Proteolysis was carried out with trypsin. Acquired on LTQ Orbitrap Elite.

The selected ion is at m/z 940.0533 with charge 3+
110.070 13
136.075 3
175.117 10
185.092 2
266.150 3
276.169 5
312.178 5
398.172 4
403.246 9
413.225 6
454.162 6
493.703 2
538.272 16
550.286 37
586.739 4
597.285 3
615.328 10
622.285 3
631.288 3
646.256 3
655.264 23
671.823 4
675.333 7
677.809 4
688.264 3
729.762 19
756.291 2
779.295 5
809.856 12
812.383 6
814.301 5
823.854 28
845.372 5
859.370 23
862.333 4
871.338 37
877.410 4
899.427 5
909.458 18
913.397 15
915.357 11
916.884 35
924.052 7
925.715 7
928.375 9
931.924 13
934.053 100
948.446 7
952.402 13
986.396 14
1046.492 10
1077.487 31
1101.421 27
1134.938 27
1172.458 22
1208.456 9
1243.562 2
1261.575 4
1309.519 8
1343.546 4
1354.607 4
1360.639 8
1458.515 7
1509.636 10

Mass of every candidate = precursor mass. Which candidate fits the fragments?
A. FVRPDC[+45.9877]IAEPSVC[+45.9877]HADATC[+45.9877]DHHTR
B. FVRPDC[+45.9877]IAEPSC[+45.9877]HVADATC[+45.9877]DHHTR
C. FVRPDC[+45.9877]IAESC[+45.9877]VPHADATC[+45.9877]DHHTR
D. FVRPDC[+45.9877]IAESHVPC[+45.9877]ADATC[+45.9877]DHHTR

FVRPDC[+45.9877]IAEPSVC[+45.9877]HADATC[+45.9877]DHHTR, candidate A.

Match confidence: 0.99
Annotation:
- imm. H, 110.070
- y1, 175.117
- internal PS, 185.092
- y2, 276.169
- b3, 403.246
- y3, 413.225
- y8(2+), 493.703
- y4, 550.286
- y10(2+), 586.739
- b5, 615.328
- b11-H2O(2+), 622.285
- b11(2+), 631.288
- y11-H2O(2+), 646.256
- y11(2+), 655.264
- b12-H2O(2+), 671.823
- y12(2+), 729.762
- y13(2+), 779.295
- y6, 814.301
- b14(2+), 823.854
- b15(2+), 859.370
- y15-H2O(2+), 862.333
- y15(2+), 871.338
- b7, 877.410
- y7, 915.357
- b16(2+), 916.884
- precursor-H2O(3+), 934.053
- b8, 948.446
- b17(2+), 952.402
- y8, 986.396
- b9, 1077.487
- y9, 1101.421
- b20(2+), 1134.938
- y10, 1172.458
- y21(2+), 1208.456
- b11-H2O, 1243.562
- b11, 1261.575
- y11, 1309.519
- b12, 1360.639
- y12, 1458.515
- b13, 1509.636